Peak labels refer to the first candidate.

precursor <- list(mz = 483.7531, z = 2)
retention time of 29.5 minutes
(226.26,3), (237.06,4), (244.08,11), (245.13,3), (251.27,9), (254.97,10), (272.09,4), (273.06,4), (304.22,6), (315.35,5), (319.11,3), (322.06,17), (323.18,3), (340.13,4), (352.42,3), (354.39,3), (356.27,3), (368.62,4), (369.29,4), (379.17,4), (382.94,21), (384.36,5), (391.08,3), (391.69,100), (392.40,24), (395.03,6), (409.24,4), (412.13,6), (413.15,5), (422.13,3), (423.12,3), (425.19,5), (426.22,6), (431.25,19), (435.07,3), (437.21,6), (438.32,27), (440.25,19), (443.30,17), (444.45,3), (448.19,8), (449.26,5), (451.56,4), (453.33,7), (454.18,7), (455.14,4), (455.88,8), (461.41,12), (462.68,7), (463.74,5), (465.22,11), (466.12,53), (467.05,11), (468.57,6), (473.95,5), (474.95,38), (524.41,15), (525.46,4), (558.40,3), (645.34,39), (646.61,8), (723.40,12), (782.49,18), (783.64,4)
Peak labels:
244.08: y2
315.35: y3
443.30: y4
558.40: y5
645.34: y6
782.49: y7
391.69: y7++
322.06: b3
409.24: b4
524.41: b5
723.40: b7
426.22: y4-NH3
382.94: y7-H2O++
304.22: b3-H2O
474.95: precursor-H2O++
444.45: y4 isotope
525.46: b5 isotope
783.64: y7 isotope
Likeliest peptide: AIHSDQAPK (secure)
Chemical formula: C41H67N13O14
Intensity explained: 47%
Cleavages seen: 6 of 8
Observed mass: 965.492 Da

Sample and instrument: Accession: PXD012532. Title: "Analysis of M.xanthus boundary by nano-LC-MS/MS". Taxonomy: Myxococcus xanthus DK 1622. Proteomics of Myxococcus xanthus colony boundaries formed between wild-type DK1622 and the incompatible immunity mutant ΔMXAN_0049 on agar plates. Cells from the boundary zone are compared with cells from non-boundary interaction zones (DK1622 against DK1622 and ΔMXAN_0049 against ΔMXAN_0049), with three biological replicates each. Sample details: strain: DK1622; material: colony cells from interaction zone; medium: CTT agar (1.5%); pairing: wild type with wild type (non-boundary); genotype: wild type. The peptides come from proteins digested with trypsin. Instrument = LTQ Orbitrap Velos; fragmentation = CID. Fragments were measured at unit resolution, so match them within 0.5 m/z.